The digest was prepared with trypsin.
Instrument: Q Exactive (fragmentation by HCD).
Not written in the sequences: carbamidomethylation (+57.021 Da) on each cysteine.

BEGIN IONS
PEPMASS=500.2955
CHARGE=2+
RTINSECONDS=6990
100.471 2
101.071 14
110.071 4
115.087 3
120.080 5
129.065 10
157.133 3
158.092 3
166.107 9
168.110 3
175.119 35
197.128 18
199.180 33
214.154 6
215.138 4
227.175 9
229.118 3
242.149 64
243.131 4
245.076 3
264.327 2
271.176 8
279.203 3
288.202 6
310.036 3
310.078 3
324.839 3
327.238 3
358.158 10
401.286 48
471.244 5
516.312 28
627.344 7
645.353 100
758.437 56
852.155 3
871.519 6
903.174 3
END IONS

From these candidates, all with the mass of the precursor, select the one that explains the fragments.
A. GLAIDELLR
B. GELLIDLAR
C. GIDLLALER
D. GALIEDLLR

Candidate D. b and y ions matched to peaks: 6 for A, 1 for B, 1 for C and 9 for D.

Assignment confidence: 99%
Fragment assignments:
mz,ion
645.353,y5
242.149,b3
758.437,y6
401.286,y3
175.119,y1
199.180,int. LI-CO
516.312,y4
101.071,a2
129.065,b2
358.158,int. IED
227.175,int. LI
271.176,y2-NH3
627.344,y5-H2O
214.154,a3
288.202,y2
871.519,y7
471.244,int. LIED
215.138,int. IE-CO
243.131,int. IE
229.118,int. DL
158.092,y1-NH3
245.076,int. ED